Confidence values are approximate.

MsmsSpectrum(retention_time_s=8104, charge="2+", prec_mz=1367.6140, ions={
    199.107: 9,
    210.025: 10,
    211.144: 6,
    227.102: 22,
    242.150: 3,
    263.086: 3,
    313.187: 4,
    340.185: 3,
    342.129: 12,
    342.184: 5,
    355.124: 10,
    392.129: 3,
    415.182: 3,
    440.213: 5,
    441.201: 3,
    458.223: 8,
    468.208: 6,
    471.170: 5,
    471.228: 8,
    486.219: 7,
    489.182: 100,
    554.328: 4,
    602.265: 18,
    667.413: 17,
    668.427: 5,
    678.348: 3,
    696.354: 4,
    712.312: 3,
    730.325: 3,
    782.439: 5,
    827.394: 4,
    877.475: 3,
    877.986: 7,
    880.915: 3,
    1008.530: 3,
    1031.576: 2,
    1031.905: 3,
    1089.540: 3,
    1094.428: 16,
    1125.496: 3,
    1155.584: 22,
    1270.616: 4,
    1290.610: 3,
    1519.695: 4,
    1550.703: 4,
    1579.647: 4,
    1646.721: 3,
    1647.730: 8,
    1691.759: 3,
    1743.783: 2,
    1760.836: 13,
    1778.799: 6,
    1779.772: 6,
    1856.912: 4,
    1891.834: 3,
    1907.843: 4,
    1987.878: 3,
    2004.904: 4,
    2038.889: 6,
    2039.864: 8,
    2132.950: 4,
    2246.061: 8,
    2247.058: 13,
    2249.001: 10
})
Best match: EAN[Deamidated]GLPIMESNC[Carbamidomethyl]FDPSKIQLPEDE
Conf.: 95%
Modified residues: deamidation on N3 and carbamidomethylation on C12; Elemental formula: C116H180N28O44S2; Calculated monoisotopic mass: 2733.2150 Da; Protein: NADH dehydrogenase [ubiquinone] 1 beta subcomplex subunit 11, mitochondrial (NDUFB11, Q9NX14); Observed mass: 2733.213 Da
Peaks accounted for: 199.107: int(PE-CO), 211.144: int(LP), 227.102: int(PE), 242.150: int(IQ), 263.086: y2, 313.187: int(PSK), 340.185: int(LPE), 342.129: int(PED), 342.184: int(PIM), 355.124: b4-H2O, 392.129: y3, 458.223: a5, 468.208: b5-H2O, 471.170: y4-H2O, 471.228: int(PIME), 486.219: b5, 489.182: y4, 554.328: int(PSKIQ), 602.265: y5, 667.413: int(PSKIQL), 678.348: b7-H2O, 696.354: b7, 712.312: y6-H2O, 730.325: y6, 827.394: b8, 1155.584: y10, 1270.616: y11, 1579.647: b14, 1691.759: y14, 1778.799: y15, 1891.834: b17, 1907.843: y16, 1987.878: b18-NH3, 2004.904: b18, 2038.889: y17, 2132.950: b19, 2246.061: b20, 2247.058: b20 isotope, 2249.001: y19

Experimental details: The study covers Homo sapiens and Mus musculus. The digesting enzyme was trypsin. Run on Q Exactive.